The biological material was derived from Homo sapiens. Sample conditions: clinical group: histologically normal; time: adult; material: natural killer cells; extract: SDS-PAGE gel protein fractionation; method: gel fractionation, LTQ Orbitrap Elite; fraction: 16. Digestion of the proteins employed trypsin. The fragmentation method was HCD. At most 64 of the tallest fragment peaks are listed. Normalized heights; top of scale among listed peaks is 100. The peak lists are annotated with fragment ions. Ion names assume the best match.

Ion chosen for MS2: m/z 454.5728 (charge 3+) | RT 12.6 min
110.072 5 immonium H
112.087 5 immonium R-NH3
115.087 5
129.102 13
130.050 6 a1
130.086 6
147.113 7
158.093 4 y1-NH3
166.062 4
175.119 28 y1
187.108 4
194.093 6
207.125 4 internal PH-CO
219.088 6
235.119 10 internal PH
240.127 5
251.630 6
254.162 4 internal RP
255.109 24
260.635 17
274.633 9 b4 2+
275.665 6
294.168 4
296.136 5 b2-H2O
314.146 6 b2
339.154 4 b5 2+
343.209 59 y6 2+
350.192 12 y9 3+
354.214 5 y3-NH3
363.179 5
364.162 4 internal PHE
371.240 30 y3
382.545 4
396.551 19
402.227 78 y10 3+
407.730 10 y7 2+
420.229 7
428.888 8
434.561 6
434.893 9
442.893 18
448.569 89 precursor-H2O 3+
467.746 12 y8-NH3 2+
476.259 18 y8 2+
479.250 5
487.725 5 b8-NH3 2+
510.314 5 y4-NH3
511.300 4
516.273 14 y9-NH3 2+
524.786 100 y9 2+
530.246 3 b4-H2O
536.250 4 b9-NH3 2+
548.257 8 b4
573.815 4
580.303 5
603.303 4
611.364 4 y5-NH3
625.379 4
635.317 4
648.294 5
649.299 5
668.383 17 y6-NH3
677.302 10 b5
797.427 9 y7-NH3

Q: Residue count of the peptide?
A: The peptide has 11 residues.

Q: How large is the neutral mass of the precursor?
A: Using (m/z − 1.00728) × 3, the mass is 1360.697 Da.

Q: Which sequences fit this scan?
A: (+42.01)-DRPHEGTRPVR
P(correct): 99%